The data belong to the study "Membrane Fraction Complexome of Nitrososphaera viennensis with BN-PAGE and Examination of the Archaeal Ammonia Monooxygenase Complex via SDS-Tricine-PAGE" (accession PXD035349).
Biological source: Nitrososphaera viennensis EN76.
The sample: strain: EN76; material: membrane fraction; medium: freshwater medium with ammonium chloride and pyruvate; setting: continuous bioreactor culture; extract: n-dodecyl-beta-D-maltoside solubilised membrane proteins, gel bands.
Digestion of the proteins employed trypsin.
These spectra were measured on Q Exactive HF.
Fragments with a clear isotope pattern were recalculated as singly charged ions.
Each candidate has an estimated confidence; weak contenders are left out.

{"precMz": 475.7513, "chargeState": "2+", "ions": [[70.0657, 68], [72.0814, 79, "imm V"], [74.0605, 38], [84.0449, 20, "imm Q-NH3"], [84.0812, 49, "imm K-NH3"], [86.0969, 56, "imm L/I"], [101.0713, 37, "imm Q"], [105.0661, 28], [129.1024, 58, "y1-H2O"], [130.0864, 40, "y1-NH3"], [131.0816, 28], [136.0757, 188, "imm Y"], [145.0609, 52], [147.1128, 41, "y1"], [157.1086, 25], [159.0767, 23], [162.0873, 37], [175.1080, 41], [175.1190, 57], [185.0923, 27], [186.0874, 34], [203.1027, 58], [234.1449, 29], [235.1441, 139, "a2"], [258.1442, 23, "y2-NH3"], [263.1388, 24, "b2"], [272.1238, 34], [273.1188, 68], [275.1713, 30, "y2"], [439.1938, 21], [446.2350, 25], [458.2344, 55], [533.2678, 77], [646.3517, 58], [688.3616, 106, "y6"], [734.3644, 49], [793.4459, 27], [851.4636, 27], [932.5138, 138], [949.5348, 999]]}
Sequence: YVANIDQK
Assignment confidence: 90%
Formula: C42H67N11O14 | Explained intensity: 30% | Backbone bonds with an ion: 3 of 7 | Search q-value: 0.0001 | Source protein: Putative subtilase family protein (NVIE_029250, A0A060HNZ2) | Protein positions: 233-240 | Taxon: Nitrososphaera viennensis | Precursor neutral mass: 949.488 Da